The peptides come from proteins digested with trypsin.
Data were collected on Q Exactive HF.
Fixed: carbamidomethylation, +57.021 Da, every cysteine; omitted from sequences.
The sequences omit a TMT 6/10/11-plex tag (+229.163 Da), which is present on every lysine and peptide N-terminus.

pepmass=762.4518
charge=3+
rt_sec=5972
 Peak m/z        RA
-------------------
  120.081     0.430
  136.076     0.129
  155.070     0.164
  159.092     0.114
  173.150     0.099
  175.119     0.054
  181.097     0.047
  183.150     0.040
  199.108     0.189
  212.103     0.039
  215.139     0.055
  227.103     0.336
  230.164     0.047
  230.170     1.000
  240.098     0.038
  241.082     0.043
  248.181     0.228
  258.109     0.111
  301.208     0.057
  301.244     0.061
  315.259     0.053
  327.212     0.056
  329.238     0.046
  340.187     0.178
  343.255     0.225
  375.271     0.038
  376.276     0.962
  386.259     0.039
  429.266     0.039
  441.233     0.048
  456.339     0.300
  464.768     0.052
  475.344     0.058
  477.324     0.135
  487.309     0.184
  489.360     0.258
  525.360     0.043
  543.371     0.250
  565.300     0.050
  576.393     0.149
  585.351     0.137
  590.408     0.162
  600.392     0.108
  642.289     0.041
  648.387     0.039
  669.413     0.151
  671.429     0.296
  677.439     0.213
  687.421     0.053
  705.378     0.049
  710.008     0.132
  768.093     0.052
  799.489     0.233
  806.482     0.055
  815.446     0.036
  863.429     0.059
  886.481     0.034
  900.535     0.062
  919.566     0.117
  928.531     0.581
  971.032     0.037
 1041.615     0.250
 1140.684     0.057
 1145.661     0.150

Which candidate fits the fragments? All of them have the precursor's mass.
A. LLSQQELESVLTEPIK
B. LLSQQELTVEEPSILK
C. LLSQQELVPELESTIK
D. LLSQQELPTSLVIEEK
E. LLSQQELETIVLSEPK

C = LLSQQELVPELESTIK. Matched ions (b and y): 9 for A, 9 for B, 15 for C, 8 for D and 8 for E.

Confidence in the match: very high, 99%
Ion assignments: 199.108 [int. PE-28] | 215.139 [int. TI] | 227.103 [int. PE] | 230.170 [tag ion] | 240.098 [int. QE-18] | 258.109 [int. QE] | 315.259 [a1] | 340.187 [int. PEL] | 343.255 [b1] | 376.276 [y1] | 456.339 [b2] | 489.360 [y2] | 525.360 [b3-18] | 543.371 [b3] | 590.408 [y3] | 671.429 [b4] | 677.439 [y4] | 799.489 [b5] | 806.482 [y5] | 900.535 [a6] | 919.566 [y6] | 928.531 [b6] | 1041.615 [b7] | 1140.684 [b8] | 1145.661 [y8]